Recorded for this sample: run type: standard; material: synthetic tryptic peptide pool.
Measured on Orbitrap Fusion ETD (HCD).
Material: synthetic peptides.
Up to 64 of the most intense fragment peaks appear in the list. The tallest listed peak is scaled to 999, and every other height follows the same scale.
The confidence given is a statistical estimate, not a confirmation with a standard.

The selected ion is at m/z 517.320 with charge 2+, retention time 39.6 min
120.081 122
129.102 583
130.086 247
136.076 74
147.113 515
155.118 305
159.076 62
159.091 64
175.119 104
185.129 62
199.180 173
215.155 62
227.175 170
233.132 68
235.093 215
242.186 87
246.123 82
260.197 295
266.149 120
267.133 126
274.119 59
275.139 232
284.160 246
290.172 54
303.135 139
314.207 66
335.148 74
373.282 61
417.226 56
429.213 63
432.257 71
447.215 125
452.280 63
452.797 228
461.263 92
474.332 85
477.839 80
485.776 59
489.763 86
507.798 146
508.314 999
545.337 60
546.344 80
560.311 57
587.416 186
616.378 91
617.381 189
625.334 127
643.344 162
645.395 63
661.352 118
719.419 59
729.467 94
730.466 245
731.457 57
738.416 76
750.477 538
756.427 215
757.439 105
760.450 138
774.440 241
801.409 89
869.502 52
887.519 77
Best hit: (+26)-EKYLTILK, 90%
PTMs: an acetaldehyde adduct on the N-terminus | Calculated monoisotopic mass: 1032.6219 Da | Share of listed intensity explained: 58% | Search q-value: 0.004
Matched peaks: 129.102 y1-H2O; 130.086 y1-NH3; 136.076 imm. Y; 147.113 y1; 199.180 internal IL-CO; 227.175 internal IL; 242.186 y2-H2O; 260.197 y2; 266.149 b2-H2O; 267.133 b2-NH3; 284.160 b2; 373.282 y3; 429.213 b3-H2O; 447.215 b3; 474.332 y4; 508.314 precursor-H2O++; 560.311 b4; 587.416 y5; 643.344 b5-H2O; 661.352 b5; 750.477 y6; 756.427 b6-H2O; 774.440 b6; 869.502 b7-H2O; 887.519 b7